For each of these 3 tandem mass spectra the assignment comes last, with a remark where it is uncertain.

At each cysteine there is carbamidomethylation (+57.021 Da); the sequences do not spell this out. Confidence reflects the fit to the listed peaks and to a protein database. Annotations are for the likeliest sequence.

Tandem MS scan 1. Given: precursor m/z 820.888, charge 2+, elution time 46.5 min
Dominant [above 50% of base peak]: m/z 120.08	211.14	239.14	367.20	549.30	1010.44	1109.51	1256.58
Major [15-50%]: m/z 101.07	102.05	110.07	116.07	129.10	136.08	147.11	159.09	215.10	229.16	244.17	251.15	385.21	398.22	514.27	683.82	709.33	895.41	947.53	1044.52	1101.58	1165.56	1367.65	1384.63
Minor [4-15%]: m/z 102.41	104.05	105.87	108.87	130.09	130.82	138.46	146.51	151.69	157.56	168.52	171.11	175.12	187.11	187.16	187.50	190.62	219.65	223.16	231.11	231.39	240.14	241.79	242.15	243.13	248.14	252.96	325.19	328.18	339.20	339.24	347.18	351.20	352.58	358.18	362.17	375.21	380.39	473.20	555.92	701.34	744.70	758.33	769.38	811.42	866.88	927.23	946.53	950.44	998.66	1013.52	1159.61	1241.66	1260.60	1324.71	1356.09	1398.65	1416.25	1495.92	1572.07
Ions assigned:
immonium Q 101.07
a1 116.07
immonium F 120.08
y1-H2O 129.10
y1-NH3 130.09
y1 147.11
immonium W 159.09
internal VD-CO 187.11
internal VD 215.10
a2 229.16
b2-H2O 239.14
internal IQ 242.15
y3 351.20
internal FVD 362.17
b3-H2O 367.20
internal QFV 375.21
b3 385.21
b4-H2O 514.27
y5 549.30
y11-H2O^2 683.82
y6 709.33
y7 895.41
y8 1010.44
y9 1109.51
y10 1256.58
y11 1384.63
Interpretation: (ac)-TIQFVDWCPTGFK (0.99)
Modified residues: acetylation on the N-terminus
Intensity explained: 53%

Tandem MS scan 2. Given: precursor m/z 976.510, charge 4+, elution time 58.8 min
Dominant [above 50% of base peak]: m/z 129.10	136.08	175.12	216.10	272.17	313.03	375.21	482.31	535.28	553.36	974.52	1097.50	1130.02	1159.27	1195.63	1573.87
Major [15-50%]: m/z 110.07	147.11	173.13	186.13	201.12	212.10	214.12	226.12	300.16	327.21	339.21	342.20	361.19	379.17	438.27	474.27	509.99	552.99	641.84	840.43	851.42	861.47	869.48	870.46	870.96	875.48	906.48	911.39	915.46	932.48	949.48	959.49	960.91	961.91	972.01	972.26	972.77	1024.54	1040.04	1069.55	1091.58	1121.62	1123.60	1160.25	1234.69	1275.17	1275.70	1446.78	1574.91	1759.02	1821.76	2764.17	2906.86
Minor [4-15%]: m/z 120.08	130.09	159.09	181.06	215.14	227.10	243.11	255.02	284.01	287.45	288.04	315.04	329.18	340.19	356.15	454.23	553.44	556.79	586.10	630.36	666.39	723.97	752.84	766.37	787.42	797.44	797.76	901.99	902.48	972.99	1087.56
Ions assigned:
immonium H 110.07
immonium F 120.08
y1 175.12
b3 300.16
y6-NH3^2 329.18
y3 361.19
y4 474.27
y10^2 535.28
b10^2 556.79
y23^3 797.44
y17^2 870.46
y17^2 iso1 870.96
y8 875.48
y9-NH3 915.46
y9 932.48
parent-NH3^4 972.01
parent-NH3^4 iso1 972.26
y19^2 974.52
y10 1069.55
y23^2 1195.63
Interpretation: DAIKPNLMQTLEGTPVFVHAGPFANIAHGNSSIIADR with an M+1 precursor (0.30); alternatively DAIKPN(deam)LMQTLEGTPVFVHAGPFANIAHGNSSIIADR (0.25); alternatively DAIKPNLMQ(deam)TLEGTPVFVHAGPFANIAHGNSSIIADR (0.25); alternatively DAIKPNLMQTLEGTPVFVHAGPFAN(deam)IAHGNSSIIADR (0.10)

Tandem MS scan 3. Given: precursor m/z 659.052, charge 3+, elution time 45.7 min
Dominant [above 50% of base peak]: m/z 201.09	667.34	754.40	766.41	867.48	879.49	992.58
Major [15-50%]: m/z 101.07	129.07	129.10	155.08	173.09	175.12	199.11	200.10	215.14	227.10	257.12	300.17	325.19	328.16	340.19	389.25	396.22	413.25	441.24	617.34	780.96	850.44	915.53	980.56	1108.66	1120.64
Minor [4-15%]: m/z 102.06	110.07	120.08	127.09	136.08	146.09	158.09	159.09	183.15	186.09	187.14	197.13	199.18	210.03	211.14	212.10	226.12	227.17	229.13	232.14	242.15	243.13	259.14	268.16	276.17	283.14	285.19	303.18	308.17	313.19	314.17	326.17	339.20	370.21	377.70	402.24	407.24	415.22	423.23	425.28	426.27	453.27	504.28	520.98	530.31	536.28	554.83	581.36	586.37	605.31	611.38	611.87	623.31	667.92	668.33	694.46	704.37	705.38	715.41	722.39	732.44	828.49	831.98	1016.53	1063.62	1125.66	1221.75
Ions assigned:
immonium Q 101.07
immonium E 102.06
immonium H 110.07
y1-NH3 158.09
a2 173.09
y1 175.12
b2 201.09
y2 232.14
y6-H2O^2 300.17
y3 303.18
b3 314.17
internal PEL 340.19
y7^2 377.70
y4 402.24
b4 415.22
internal PELL 453.27
y5 530.31
b10^2 554.83
internal PELLK 581.36
b11^2 611.38
y6 617.34
y12^2 667.92
y13^2 732.44
b7 754.40
y14^2 780.96
y8-NH3 850.44
b8 867.48
y9 980.56
b10 1108.66
b11 1221.75
Interpretation: AELTPELLKILHSQVAGR (0.99)
Modified residues: none
Intensity explained: 36%

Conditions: In terms of species, the sample is from Homo sapiens. Digested with trypsin. Dissociation method: HCD.